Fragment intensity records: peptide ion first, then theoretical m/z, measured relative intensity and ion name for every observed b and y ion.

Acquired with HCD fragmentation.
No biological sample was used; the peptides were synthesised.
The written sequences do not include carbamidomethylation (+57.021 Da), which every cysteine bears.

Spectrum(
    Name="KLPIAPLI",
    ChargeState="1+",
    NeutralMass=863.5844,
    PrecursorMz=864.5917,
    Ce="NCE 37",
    masses=[242.186, 245.186, 339.239, 342.239, 413.276, 523.360, 623.413],
    heights=[9, 22, 8, 100, 30, 9, 12],
    label=["b2", "y2", "b3", "y3", "y4", "b5", "y6"]
)

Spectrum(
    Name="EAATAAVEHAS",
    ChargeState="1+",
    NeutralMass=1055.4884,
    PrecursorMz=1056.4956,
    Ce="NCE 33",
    masses=[177.087, 201.087, 272.124, 314.146, 373.172, 443.188, 444.209, 515.246, 542.257, 613.294, 614.314, 684.331, 743.357, 785.379, 856.416, 880.416, 927.453, 951.453],
    heights=[1, 7, 15, 100, 16, 48, 29, 50, 24, 22, 23, 9, 17, 6, 6, 39, 2, 27],
    label=["y2", "b2", "b3", "y3", "b4", "y4", "b5", "b6", "y5", "y6", "b7", "y7", "b8", "y8", "y9", "b9", "y10", "b10"]
)

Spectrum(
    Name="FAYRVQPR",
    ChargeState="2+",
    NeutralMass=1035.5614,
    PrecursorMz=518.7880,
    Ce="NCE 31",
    masses=[175.119, 219.113, 272.172, 382.176, 383.206, 400.230, 409.735, 445.254, 499.299, 538.277, 637.346, 765.404, 818.463, 862.457],
    heights=[52, 59, 37, 7, 6, 31, 15, 12, 70, 27, 17, 100, 7, 15],
    label=["y1", "b2", "y2", "b3", "b6²⁺", "y3", "y6²⁺", "y7²⁺", "y4", "b4", "b5", "b6", "y6", "b7"]
)